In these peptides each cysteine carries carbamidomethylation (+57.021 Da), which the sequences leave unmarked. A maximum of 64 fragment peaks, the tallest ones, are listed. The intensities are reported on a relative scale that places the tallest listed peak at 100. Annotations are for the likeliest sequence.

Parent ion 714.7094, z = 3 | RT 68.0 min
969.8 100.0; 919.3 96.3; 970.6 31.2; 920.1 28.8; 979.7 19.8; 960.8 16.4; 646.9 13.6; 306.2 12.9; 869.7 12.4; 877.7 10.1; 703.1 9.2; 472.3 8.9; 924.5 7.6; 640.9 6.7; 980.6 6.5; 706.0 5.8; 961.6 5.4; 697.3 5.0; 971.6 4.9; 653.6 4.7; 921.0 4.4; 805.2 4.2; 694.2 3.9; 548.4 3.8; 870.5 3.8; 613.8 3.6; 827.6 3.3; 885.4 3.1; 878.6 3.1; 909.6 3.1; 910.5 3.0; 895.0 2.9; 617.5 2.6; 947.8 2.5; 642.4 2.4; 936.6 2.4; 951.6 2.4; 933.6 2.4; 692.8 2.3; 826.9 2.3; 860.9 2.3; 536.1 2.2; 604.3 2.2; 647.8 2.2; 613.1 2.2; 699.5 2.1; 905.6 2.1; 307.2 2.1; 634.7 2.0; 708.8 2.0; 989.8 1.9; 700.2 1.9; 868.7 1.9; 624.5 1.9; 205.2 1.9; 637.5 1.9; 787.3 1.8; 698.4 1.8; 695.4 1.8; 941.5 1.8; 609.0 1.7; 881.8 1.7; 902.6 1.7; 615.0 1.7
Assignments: 306.2 = y_2, 697.3 = y_5, 885.4 = y_14(2+), 979.7 = y_16(2+), 472.3 = b_9(2+), 617.5 = b_11(2+), 869.7 = b_15(2+), 919.3 = b_16(2+), 969.8 = b_17(2+), 646.9 = b_17(3+), 960.8 = b_17-18(2+), 698.4 = y_5 isotope
Candidate sequences:
#1 AISTEKIKAKYPDYEVTW (0.99)
PTMs: none
Mass error: +0.9 ppm
Intensity explained: 57%
Bonds covered: 8 of 17
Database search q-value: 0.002
Protein: 14 kDa phosphohistidine phosphatase (PHPT1, Q9NRX4)
Protein positions: 103-120
Organism: Homo sapiens
Peptide ends: one end was not made by the enzyme
Residues the ladder does not order: A1-I2, S3-T4, E5-A9, K10-Y11, P12-D13, Y14-E15

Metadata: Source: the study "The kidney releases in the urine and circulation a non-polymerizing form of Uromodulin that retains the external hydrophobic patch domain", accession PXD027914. The origin of the sample is Homo sapiens. Sample conditions: method: Orbitrap Fusion Lumos, chymotrypsin digest, CID. The protein sample was treated with chymotrypsin for digestion. Fragmentation by CID. Low-resolution MS/MS; allow 0.5 m/z on fragment masses.